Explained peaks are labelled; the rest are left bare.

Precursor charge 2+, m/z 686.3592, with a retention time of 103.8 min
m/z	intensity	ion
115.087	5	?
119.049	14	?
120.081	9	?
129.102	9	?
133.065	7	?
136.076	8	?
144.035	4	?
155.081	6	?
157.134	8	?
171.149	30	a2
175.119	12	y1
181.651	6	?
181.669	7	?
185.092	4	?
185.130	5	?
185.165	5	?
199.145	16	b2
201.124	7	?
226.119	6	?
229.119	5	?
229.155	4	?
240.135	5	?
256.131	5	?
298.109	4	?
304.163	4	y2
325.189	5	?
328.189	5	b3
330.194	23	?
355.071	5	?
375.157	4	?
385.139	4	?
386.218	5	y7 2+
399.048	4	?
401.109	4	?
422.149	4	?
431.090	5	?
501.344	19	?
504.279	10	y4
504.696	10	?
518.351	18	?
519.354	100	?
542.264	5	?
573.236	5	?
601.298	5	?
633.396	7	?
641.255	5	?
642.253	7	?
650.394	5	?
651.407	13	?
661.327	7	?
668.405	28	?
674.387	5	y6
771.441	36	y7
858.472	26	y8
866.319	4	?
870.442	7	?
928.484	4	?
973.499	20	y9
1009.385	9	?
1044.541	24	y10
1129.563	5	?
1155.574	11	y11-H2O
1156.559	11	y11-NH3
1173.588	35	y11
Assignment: VVEADSPGITVER (confidence 99%)
Mods: none; Precursor error: -0.2 ppm; Share of listed intensity explained: 36%; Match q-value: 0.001; Organism: Mycobacterium tuberculosis; Specificity: one end was not made by the enzyme; Stretches of unproven order: G8-I9, T10-V11

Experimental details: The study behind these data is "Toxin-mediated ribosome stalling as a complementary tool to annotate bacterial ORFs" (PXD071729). Organism of origin: Mycobacterium tuberculosis H37Rv. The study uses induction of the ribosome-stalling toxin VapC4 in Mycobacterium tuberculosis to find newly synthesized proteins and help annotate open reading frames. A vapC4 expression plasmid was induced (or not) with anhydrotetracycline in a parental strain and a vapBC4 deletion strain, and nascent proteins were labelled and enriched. Digested with trypsin. The measurements were made on Orbitrap Eclipse.